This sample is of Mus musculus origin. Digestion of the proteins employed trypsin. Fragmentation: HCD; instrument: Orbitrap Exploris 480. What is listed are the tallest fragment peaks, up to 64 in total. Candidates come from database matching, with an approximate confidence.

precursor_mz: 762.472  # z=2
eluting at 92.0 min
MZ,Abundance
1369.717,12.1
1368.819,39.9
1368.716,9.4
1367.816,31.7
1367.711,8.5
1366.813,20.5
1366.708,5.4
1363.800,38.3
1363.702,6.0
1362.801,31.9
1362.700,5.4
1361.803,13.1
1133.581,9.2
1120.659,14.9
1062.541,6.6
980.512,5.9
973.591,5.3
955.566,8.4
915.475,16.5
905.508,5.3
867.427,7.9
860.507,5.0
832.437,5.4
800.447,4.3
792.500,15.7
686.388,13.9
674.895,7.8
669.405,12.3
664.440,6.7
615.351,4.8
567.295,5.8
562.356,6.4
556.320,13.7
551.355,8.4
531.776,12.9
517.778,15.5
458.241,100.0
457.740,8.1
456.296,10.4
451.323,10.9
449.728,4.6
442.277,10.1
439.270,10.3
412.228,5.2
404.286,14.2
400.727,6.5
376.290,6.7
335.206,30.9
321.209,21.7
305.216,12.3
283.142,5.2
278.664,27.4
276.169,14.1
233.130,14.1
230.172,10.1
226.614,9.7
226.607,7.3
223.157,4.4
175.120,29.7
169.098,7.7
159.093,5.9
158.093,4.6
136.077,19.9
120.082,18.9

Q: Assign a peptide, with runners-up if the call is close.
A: (tmtpro)-VFLQYLPAIR, probability 99%

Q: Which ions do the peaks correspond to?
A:
imm F 120.082
imm Y 136.077
y1-NH3+ 158.093
y1+ 175.120
intact tag 305.216
a1+ 376.290
b1+ 404.286
y4-NH3+ 439.270
y4+ 456.296
b2+ 551.355
b3+ 664.440
b4+ 792.500
y7+ 860.507
b5+ 955.566
y8+ 973.591
y9+ 1120.659

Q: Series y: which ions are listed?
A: y1, y4, y7, y8 and y9.

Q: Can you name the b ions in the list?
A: b1, b2, b3, b4 and b5.